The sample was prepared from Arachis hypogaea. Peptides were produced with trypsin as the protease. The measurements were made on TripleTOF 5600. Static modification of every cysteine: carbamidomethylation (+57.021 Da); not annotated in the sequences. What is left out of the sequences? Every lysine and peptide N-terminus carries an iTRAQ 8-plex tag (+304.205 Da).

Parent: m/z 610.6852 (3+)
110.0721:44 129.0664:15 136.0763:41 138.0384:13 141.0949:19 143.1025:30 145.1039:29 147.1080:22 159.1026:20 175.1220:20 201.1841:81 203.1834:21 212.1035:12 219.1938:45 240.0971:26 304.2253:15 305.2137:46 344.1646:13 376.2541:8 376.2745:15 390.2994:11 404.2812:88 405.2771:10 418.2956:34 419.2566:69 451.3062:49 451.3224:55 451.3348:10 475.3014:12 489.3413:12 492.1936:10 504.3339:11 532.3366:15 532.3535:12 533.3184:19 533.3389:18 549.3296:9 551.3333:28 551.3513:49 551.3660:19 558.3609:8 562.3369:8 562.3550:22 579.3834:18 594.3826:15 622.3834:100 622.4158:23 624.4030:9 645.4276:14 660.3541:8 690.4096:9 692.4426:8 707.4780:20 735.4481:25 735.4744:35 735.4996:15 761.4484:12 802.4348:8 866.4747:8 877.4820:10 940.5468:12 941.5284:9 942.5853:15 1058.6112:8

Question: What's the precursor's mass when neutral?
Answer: The value is 1829.034 Da, the product of (m/z − 1.00728) and 3.

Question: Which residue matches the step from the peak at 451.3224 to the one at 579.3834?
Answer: Gap of 128.0610 observed, consistent with residue mass 128.0586 for glutamine (Q).

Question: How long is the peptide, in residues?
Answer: Peptide length = 10 residues.

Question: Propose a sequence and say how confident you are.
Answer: VFAIMEQQQK, probability 0.99

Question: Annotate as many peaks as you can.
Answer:
mz,ion
451.3224,y1
579.3834,y2
404.2812,b1
551.3513,b2
622.3834,b3
735.4744,b4
562.3550,y2-17
690.4096,y3-17
533.3389,b2-18
594.3826,a3
707.4780,a4
305.2137,tag ion

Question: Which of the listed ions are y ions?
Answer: y1 and y2.

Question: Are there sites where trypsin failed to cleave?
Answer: It has none.

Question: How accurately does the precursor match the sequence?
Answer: The expected m/z is 610.6850, making the error +0.4 ppm.